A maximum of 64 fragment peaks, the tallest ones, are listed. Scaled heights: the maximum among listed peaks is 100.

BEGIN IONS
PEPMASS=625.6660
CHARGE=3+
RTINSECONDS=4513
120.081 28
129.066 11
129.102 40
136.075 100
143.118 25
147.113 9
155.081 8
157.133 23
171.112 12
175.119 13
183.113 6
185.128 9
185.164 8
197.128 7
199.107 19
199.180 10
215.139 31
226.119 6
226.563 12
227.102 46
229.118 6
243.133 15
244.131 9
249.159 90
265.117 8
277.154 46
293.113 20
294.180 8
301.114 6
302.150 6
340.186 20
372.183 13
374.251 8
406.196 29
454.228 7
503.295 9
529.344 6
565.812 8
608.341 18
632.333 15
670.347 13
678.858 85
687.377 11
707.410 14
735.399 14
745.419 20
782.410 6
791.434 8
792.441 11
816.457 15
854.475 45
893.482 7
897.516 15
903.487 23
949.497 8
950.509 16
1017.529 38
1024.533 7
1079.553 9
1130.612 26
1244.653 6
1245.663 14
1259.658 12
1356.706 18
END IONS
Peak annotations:
* 147.113 = y1 +K
* 374.251 = y3 +AR
* 503.295 = y4 +E
* 632.333 = y5 +E
* 745.419 = y6 +L
* 816.457 = y7 +A
* 903.487 = y8 +S
* 1017.529 = y9 +N
* 1130.612 = y10 +L
* 565.812 = y10++
* 1259.658 = y11 +E
* 1356.706 = y12 +P
* 678.858 = y12++
* 735.399 = y13++ +L
* 277.154 = b2 +LY
* 406.196 = b3 +E
* 129.102 = y1-H2O
* 670.347 = y12-NH3++
* 249.159 = a2
* 157.133 = AL-CO internal
* 185.128 = AL internal
* 199.107 = PE-CO internal
* 215.139 = EL-CO internal
* 227.102 = PE internal
* 243.133 = EL internal
* 265.117 = YE-CO internal
* 293.113 = YE internal
* 340.186 = ELP internal
* 454.228 = PELN internal
* 136.075 = immonium Y
Best match: LYELPELNSALEEARK [99%]
Calculated mass: 1873.9785 Da
Error: -1.3 ppm
Intensity explained: 67%
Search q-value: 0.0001
Order not fixed by the main ion series: L1-Y2, A14-R15

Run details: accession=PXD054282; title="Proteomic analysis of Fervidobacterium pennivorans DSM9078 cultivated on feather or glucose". The sample originates from Fervidobacterium pennivorans DSM 9078. Sample conditions: strain: DSM 9078; genome: CP003260. Protease used: trypsin. The peptides were measured on Orbitrap Exploris 480.